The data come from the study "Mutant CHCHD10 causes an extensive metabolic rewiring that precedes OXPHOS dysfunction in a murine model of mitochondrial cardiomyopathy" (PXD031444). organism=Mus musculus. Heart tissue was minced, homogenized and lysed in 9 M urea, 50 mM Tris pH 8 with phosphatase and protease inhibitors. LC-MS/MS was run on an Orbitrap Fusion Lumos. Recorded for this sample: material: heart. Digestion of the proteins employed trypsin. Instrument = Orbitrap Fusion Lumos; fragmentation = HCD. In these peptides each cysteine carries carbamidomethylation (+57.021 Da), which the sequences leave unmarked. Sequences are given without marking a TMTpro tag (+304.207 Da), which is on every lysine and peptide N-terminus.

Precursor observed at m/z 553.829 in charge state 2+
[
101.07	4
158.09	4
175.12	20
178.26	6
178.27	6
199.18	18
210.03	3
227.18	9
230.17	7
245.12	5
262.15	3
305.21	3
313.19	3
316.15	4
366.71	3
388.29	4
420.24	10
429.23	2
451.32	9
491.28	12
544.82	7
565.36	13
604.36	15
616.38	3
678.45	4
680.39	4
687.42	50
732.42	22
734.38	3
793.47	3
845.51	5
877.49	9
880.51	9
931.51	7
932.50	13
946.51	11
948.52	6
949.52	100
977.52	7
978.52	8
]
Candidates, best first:
- DALQISR - 95%
- DALQLSR - 5%
I/L variants: identical fragment masses.
Modifications: only the fixed ones | Matched intensity: 38% | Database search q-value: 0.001 | Residues the ladder does not order: none
Peak annotations (best match):
ion	m/z
y6	687.42
b4	732.42
y1	175.12
b3	604.36
b2	491.28
b1	420.24
prec-H2O^2	544.82
y2-NH3	245.12
b5	845.51
immonium Q	101.07
y1-NH3	158.09
tag ion	305.21
y2	262.15
y5	616.38
int ALQ	313.19